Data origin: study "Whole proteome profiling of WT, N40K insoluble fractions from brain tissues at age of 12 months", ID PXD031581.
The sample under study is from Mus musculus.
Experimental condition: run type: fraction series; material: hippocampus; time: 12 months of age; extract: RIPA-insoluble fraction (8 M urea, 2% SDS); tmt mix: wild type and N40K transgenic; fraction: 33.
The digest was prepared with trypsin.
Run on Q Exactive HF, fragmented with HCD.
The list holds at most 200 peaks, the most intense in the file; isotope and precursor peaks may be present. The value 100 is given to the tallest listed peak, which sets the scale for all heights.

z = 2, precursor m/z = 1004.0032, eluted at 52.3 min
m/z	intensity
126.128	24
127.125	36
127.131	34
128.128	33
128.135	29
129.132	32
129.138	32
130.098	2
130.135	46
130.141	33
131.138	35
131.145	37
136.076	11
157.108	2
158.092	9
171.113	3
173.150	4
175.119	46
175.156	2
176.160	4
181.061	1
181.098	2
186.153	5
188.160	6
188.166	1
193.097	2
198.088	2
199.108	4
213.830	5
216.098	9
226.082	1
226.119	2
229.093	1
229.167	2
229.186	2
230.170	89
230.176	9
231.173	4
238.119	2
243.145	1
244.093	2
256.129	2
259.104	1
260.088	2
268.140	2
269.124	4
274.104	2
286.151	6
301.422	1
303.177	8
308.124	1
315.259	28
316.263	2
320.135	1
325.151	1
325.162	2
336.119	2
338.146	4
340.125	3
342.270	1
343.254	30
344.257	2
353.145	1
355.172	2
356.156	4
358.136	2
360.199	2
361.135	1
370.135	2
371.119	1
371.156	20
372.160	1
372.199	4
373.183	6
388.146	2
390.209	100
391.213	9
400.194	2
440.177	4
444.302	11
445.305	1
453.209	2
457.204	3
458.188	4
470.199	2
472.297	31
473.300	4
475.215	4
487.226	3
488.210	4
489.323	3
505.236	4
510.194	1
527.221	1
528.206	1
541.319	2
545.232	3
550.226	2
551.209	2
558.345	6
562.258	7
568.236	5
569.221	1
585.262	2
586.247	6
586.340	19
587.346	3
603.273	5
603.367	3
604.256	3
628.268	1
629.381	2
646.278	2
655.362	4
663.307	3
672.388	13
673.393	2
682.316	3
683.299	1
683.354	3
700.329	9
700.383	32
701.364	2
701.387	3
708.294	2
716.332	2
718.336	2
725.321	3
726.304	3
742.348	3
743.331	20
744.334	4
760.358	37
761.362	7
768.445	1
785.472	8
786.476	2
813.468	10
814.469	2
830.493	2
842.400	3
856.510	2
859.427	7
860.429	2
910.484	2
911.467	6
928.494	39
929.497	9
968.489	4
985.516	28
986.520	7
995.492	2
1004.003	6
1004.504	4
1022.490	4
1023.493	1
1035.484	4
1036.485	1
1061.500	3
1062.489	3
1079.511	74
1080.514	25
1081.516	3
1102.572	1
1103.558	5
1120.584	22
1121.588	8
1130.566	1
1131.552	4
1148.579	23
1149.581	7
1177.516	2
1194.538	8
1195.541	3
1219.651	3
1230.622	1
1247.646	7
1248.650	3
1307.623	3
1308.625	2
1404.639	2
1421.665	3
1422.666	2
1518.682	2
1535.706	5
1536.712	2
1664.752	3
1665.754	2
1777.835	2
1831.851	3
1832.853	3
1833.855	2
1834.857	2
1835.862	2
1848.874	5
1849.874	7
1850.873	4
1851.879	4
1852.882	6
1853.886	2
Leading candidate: [TMT6plex]-LENNLDGYVPTGDSQR
How sure: very strong, 99%
Formula: C82[13C]4H136N23[15N]O31 | Calculated monoisotopic mass: 2005.9908 Da | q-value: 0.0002 | Protein: Activity-regulated cytoskeleton-associated protein (Arc, Q9WV31) | Protein positions: 71-86 | Measured neutral mass: 2005.992 Da
Fragment matches: y1 175.12; y2 303.18; y3 390.21; y4 505.24; y5 562.26; y6 663.31; y7 760.36; y8 859.43; y9 1022.49; y10 1079.51; y11 1194.54; y12 1307.62; y13 1421.67; y14 1535.71; y15 1664.75; b1 343.25; b2 472.30; b3 586.34; b4 700.38; b5 813.47; b6 928.49; b7 985.52; b8 1148.58; b9 1247.65; y1-H2O 157.11; y1-NH3 158.09; y2-NH3 286.15; y3-H2O 372.20; y3-NH3 373.18; y4-H2O 487.23; y4-NH3 488.21; y5-NH3 545.23; y6-NH3 646.28; y7-H2O 742.35; y7-NH3 743.33; y8-NH3 842.40; y10-H2O 1061.50; y10-NH3 1062.49; y11-NH3 1177.52; y13-NH3 1404.64; y14-NH3 1518.68; b4-NH3 683.35; b6-H2O 910.48; b6-NH3 911.47; b7-NH3 968.49; b8-H2O 1130.57; b8-NH3 1131.55; b9-NH3 1230.62; a1 315.26; a2 444.30; a3 558.35; a4 672.39; a5 785.47; a8 1120.58; a9 1219.65; precursor-NH3++ 995.49; precursor++ 1004.00; internal PT-CO 171.11; internal PT-H2O 181.10; internal SQ-H2O 198.09; internal PT 199.11; internal SQ 216.10; internal EN-H2O 226.08; internal NN 229.09; internal PTG-H2O 238.12; internal EN 244.09; internal PTG 256.13; internal GDS 260.09; internal TGD 274.10; internal DGY 336.12; internal ENN-H2O 340.13; internal ENN 358.14; internal TGDS 361.14; internal PTGD 371.16; internal GDSQ 388.15; internal NNLD 457.20; internal PTGDS 458.19; internal PTGDSQ 586.25; Y immonium 136.08; whole tag 230.17; reporter 126.13; reporter 127.13; reporter 127.13; reporter 128.13; reporter 128.14; reporter 129.13; reporter 129.14; reporter 130.14; reporter 130.14; reporter 131.14; reporter 131.15; whole tag isotope 231.17; a1 isotope 316.26; b1 isotope 344.26; internal PTGD isotope 372.16; y3 isotope 391.21; a2 isotope 445.31; b2 isotope 473.30; b3 isotope 587.35; a4 isotope 673.39; b4 isotope 701.39; y7-NH3 isotope 744.33; y7 isotope 761.36; a5 isotope 786.48; b5 isotope 814.47; y8 isotope 860.43; b6 isotope 929.50; b7 isotope 986.52; precursor++ isotope 1004.50; y9 isotope 1023.49; y10 isotope 1080.51; y10 2nd isotope 1081.52; a8 isotope 1121.59; b8 isotope 1149.58; y11 isotope 1195.54; b9 isotope 1248.65; y12 isotope 1308.63; y13 isotope 1422.67; y14 isotope 1536.71; y15 isotope 1665.75